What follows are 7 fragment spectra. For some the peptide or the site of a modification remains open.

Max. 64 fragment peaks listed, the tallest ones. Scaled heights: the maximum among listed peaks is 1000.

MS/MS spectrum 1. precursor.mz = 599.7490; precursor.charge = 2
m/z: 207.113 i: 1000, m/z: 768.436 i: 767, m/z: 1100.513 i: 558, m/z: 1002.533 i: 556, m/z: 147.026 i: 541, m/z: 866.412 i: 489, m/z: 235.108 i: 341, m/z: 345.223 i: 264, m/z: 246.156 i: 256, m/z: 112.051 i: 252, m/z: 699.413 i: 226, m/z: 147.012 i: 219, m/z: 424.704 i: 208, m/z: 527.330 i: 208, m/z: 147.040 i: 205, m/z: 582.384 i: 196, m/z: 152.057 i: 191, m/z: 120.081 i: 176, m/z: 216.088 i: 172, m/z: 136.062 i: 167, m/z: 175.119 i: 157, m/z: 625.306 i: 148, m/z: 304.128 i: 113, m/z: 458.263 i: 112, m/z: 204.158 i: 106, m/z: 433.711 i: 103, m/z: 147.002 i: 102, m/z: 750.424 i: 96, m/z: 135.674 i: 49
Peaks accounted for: 175.119 = y1, 246.156 = y2, 345.223 = y3, 625.306 = y5, 235.108 = b2, 527.330 = y5-H3PO4, 699.413 = y7-H3PO4, 866.412 = y8-H3PO4, 433.711 = y8-H3PO4++, 304.128 = b3-H3PO4, 207.113 = a2, 120.081 = imm F
Sequence: SFS[Phospho]TAS[Phospho]IVAR - 0.95
Source protein: Uncharacterized protein (A0A913XV18)

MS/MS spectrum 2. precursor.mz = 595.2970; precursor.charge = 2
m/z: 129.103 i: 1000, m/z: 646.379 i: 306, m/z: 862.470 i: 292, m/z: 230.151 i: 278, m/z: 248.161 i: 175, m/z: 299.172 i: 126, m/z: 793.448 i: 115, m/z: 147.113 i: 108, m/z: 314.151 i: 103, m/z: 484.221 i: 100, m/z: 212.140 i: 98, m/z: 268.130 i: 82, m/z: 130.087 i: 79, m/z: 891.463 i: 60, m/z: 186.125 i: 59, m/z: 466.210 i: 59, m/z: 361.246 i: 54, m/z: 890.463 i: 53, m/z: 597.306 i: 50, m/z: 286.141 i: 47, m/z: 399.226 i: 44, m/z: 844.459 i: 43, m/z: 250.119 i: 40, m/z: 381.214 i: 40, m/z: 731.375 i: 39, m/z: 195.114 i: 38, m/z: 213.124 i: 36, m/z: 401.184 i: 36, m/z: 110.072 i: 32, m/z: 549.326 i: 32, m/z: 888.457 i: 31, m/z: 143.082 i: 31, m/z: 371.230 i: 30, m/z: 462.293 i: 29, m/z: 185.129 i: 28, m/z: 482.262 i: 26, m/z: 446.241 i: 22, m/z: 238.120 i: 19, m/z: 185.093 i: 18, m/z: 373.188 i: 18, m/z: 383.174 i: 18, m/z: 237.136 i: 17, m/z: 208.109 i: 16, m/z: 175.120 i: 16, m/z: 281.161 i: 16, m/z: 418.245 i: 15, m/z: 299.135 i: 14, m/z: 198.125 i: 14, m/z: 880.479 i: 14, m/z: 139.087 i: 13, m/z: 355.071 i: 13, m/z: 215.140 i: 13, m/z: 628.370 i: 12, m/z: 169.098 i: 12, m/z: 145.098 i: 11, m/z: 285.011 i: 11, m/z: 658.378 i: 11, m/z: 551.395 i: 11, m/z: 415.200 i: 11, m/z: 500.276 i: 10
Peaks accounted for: 147.113 = y1, 248.161 = y2, 361.246 = y3, 462.293 = y4, 549.326 = y5, 646.379 = y6, 793.448 = y7, 230.151 = b2, 129.103 = y1-H2O, 130.087 = y1-NH3, 628.370 = y6-H2O, 862.470 = y8-H3PO4, 212.140 = b2-H2O, 213.124 = b2-NH3, 299.172 = b3-H3PO4, 446.241 = b4-H3PO4, 731.375 = b7-H3PO4, 844.459 = b8-H3PO4, 185.093 = PS internal, 215.140 = TI internal, 268.130 = PST-H2O internal, 286.141 = PST internal, 399.226 = PSTI internal, 500.276 = PSTIT internal
Sequence: TKS[Phospho]FPSTITK - 0.75; alternatively T[Phospho]KSFPSTITK - 0.25
Source protein: Rho GTPase-activating protein 32-like (A0A913Y6I9)

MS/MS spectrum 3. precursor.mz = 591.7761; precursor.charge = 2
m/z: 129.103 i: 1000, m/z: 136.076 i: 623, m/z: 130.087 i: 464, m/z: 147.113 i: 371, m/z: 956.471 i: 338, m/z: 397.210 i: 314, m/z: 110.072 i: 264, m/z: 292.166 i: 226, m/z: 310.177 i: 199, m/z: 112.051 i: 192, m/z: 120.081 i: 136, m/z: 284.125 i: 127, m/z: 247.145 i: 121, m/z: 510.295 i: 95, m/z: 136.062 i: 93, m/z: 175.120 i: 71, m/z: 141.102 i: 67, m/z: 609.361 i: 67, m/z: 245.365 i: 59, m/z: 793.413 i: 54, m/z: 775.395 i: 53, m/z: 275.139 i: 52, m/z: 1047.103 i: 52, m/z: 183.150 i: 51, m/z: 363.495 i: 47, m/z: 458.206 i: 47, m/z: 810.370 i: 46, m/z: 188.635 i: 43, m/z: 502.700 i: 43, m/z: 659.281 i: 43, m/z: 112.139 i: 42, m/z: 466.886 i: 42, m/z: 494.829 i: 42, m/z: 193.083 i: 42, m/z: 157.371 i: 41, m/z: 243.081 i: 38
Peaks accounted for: 147.113 = y1, 310.177 = y2, 397.210 = y3, 510.295 = y4, 609.361 = y5, 292.166 = b2, 129.103 = y1-H2O, 130.087 = y1-NH3, 793.413 = y7-H3PO4, 956.471 = y8-H3PO4, 275.139 = b2-NH3, 775.395 = b7-H3PO4, 136.076 = imm Y
Sequence: KYS[Phospho]DVLSYK - 0.99
Source protein: C2 domain-containing protein (A0A913XMQ4)

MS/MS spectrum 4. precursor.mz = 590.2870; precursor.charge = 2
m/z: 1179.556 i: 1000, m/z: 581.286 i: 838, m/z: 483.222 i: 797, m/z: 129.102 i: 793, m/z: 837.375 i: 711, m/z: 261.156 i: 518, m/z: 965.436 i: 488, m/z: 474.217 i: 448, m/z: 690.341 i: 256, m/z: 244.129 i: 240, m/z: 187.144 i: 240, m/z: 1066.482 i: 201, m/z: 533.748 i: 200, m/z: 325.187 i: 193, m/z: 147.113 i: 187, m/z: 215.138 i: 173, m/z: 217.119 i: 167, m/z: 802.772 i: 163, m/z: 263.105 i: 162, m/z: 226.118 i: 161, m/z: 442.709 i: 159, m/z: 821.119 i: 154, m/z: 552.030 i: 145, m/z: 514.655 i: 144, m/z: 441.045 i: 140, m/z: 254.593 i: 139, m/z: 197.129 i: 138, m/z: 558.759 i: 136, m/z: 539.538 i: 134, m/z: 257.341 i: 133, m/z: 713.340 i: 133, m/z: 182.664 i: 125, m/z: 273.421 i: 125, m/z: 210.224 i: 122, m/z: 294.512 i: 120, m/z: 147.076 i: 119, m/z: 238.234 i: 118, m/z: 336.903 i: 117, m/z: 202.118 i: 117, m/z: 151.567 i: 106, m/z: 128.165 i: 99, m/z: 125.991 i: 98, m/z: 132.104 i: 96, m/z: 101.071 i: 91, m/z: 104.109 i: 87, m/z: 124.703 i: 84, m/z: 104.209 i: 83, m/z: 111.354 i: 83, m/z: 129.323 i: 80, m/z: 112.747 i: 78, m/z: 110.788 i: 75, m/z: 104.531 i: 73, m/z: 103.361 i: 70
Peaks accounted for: 147.113 = y1, 261.156 = y2, 690.341 = y6, 837.375 = y7, 965.436 = y8, 483.222 = y8++, 1066.482 = y9, 533.748 = y9++, 215.138 = b2, 129.102 = y1-H2O, 244.129 = y2-NH3, 474.217 = y8-H2O++, 197.129 = b2-H2O, 325.187 = b3-H2O, 187.144 = a2, 581.286 = p-H2O++, 1179.556 = p, 101.071 = imm Q
Sequence: LTQM[Oxidation]TDNVNK - 0.99
Source protein: V-type proton ATPase subunit G (A0A913X567)

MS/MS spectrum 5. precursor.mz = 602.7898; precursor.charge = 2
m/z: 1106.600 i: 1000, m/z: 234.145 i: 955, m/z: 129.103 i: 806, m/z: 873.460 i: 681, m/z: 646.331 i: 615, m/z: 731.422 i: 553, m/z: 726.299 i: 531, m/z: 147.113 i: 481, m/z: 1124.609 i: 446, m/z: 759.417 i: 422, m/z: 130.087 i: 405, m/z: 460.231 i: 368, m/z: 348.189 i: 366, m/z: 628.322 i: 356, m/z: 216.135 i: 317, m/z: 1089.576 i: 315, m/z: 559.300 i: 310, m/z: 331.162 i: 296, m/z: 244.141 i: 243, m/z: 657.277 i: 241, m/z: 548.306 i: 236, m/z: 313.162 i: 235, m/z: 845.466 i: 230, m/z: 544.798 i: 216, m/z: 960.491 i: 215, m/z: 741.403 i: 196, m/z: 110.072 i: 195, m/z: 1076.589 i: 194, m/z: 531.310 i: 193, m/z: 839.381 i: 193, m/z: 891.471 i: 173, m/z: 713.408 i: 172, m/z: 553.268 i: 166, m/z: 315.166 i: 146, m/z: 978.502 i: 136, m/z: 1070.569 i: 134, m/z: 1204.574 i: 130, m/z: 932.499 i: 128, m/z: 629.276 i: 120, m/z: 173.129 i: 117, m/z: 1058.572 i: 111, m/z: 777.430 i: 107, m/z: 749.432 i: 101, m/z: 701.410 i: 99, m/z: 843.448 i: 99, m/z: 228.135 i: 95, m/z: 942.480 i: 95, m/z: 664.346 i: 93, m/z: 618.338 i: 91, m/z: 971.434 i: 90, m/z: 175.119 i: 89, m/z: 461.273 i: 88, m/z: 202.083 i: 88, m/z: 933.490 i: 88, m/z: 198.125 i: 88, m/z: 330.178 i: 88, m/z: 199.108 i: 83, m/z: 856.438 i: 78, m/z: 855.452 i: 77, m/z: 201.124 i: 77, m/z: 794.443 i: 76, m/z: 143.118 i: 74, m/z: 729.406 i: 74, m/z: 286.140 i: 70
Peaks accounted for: 147.113 = y1, 234.145 = y2, 348.189 = y3, 461.273 = y4, 548.306 = y5, 794.443 = y7, 244.141 = b2, 657.277 = b5, 971.434 = b8, 129.103 = y1-H2O, 130.087 = y1-NH3, 216.135 = y2-H2O, 330.178 = y3-H2O, 331.162 = y3-NH3, 313.162 = b3-H3PO4, 460.231 = b4-H3PO4, 559.300 = b5-H3PO4, 646.331 = b6-H3PO4, 726.299 = b6-H2O, 759.417 = b7-H3PO4, 839.381 = b7-H2O, 873.460 = b8-H3PO4, 960.491 = b9-H3PO4, 629.276 = a5, 1204.574 = p, 173.129 = SL-CO internal, 201.124 = SL internal, 202.083 = NS internal, 228.135 = LN internal, 315.166 = SLN internal
Sequence: RSS[Phospho]FVSLNSK - 0.90; alternatively RS[Phospho]SFVSLNSK - 0.05
Source protein: C2 domain-containing protein (A0A913XBU8)

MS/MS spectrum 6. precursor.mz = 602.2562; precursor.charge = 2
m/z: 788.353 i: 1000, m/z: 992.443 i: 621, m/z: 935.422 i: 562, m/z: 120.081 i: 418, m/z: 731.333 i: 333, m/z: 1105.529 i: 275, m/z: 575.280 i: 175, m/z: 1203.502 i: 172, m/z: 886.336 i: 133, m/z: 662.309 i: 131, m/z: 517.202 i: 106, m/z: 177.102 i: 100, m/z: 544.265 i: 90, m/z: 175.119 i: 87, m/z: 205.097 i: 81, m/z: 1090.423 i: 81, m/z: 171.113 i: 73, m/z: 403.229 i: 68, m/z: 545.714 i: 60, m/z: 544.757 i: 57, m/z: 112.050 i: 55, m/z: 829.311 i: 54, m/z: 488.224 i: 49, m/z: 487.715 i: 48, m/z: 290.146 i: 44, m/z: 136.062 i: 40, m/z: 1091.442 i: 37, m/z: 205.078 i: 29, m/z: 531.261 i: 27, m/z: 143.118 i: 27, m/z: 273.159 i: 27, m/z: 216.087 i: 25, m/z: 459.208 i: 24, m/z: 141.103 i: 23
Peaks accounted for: 175.119 = y1, 290.146 = y2, 403.229 = y3, 575.280 = y5, 662.309 = y6, 829.311 = y7, 886.336 = y8, 517.202 = y9++, 1090.423 = y10, 545.714 = y10++, 171.113 = b2, 731.333 = y7-H3PO4, 788.353 = y8-H3PO4, 935.422 = y9-H3PO4, 992.443 = y10-H3PO4, 531.261 = b6-H3PO4, 143.118 = a2, 1203.502 = p, 177.102 = GF-CO internal, 205.097 = GF internal, 120.081 = imm F, 1091.442 = y10 isotope
Sequence: LGFGS[Phospho]SGDLDR - 0.95
Source protein: PH domain-containing protein (A0A913Y9E2)

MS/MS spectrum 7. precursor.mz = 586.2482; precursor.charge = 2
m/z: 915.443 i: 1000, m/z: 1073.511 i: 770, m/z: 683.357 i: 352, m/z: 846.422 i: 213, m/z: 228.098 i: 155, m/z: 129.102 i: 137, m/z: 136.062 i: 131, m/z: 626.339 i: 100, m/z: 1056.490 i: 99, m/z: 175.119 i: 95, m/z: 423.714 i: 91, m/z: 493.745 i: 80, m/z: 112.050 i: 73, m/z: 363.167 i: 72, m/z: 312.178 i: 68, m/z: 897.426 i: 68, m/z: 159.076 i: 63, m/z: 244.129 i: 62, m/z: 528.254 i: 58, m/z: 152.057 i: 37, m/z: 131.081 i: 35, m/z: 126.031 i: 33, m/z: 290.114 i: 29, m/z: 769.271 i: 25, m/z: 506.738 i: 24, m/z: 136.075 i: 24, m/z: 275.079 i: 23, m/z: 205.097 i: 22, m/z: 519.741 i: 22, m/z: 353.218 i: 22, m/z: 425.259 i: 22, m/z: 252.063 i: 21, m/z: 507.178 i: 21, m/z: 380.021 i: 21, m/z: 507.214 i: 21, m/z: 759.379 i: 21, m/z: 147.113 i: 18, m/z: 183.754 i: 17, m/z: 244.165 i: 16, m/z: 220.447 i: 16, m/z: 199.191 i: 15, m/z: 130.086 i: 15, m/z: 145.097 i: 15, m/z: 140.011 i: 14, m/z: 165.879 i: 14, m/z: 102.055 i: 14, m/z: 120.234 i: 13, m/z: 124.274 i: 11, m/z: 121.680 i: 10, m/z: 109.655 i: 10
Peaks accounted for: 175.119 = y1, 312.178 = y2, 425.259 = y3, 626.339 = y5, 683.357 = y6, 846.422 = y7, 423.714 = y7++, 507.214 = y8++, 159.076 = b2, 915.443 = y8-H3PO4, 493.745 = y9-H3PO4++, 228.098 = b3-H3PO4, 131.081 = a2, 136.075 = imm Y
Sequence: SAS[Phospho]YGSNLHR - 0.99

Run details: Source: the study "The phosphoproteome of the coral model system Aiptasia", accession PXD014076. Sample organism: Exaiptasia diaphana. Experimental condition: material: whole anemones; extract: TiO2 phosphopeptide enrichment after high pH fractionation. Digestion of the proteins employed trypsin. The peak lists were processed by MaxQuant, which moves fragments of known charge to their 1+ m/z.